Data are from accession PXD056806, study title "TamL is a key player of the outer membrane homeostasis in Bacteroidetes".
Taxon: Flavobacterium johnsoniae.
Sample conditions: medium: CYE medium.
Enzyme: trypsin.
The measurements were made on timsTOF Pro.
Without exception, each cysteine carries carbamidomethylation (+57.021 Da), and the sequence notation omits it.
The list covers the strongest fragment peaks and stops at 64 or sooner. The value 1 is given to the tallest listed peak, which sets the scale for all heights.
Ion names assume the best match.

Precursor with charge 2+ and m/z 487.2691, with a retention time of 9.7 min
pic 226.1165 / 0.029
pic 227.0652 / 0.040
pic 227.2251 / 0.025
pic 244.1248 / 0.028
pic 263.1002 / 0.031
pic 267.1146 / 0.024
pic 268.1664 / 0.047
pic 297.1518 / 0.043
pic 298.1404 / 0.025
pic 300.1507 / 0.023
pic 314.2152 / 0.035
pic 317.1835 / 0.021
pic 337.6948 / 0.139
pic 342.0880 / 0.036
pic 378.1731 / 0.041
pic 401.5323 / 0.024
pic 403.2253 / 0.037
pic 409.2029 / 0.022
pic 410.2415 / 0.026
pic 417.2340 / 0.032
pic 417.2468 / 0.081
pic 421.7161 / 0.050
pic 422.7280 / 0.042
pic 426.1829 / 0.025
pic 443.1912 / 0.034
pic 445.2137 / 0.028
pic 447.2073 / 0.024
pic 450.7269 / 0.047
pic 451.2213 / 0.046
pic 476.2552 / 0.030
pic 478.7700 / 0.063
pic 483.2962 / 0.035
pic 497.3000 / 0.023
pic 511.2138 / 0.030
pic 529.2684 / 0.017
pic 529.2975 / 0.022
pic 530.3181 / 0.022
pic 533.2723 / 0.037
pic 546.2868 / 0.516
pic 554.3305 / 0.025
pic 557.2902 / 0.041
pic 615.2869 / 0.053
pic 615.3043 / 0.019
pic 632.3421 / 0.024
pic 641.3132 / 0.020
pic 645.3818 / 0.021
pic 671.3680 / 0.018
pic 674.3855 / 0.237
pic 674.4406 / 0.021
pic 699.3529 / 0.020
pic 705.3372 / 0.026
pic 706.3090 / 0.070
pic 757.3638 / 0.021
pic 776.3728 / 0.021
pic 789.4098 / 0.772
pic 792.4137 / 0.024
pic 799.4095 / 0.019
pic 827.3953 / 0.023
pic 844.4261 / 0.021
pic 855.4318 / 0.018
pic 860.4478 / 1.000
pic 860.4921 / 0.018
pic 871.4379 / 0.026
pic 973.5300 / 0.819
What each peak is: 417.2468 y3 +IER | 546.2868 y4 +E | 674.3855 y5 +K | 337.6948 y5²⁺ | 789.4098 y6 +D | 860.4478 y7 +A | 300.1507 b3 +IAD | 557.2902 b5 +KE | 799.4095 b7 +IE | 529.2684 y4-NH3 | 421.7161 y7-H2O²⁺ | 410.2415 b4-H2O | 529.2975 a5 | 973.5300 prec
Interpretation: IADKEIER
Est. probability: 0.99
Calculated mass: 972.5240 Da
Precursor mass error: -0.4 ppm
Explained intensity: 71%
Bond coverage: 6 of 7
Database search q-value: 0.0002
Taxon: Flavobacterium johnsoniae
Measured neutral mass: 972.524 Da